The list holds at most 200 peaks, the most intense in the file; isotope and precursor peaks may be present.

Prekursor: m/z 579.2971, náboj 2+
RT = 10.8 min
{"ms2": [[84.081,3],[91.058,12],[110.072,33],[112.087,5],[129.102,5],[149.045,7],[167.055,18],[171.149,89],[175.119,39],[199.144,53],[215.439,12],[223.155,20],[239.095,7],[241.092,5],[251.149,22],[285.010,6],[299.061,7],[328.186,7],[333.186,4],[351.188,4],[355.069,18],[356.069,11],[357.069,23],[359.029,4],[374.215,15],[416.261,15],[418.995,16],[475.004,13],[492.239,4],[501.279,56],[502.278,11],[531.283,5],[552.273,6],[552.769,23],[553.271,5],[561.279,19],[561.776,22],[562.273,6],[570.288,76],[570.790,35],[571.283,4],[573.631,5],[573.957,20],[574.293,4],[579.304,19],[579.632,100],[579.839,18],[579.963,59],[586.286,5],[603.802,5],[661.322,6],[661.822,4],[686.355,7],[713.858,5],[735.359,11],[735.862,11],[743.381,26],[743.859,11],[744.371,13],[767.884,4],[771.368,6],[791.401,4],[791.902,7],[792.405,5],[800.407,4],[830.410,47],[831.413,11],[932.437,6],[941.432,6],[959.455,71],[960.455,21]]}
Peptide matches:
* VVESGGQPASAR, firm
Modified residues: none; Formula: C47H80N16O18; Intensity explained: 46%; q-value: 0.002; Protein: DNA-directed RNA polymerase subunit beta' (rpoC, Q0RRS9); Location: 1168-1179
Assignments:
175.12,y1
333.19,y3
501.28,y5
686.36,y7
743.38,y8
830.41,y9
959.46,y10
199.14,b2
328.19,b3
171.15,a2
570.29,precursor-H2O^2
579.30,precursor^2
112.09,immonium R-NH3
502.28,y5+i
570.79,precursor-H2O^2+i
831.41,y9+i
960.46,y10+i

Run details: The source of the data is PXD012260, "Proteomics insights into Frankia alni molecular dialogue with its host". Organism of origin: Frankia alni ACN14a. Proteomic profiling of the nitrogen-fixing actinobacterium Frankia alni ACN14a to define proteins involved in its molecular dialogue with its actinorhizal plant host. Sample conditions: strain: ACN14a. Peptides were produced with trypsin as the protease. The instrument used was Q Exactive.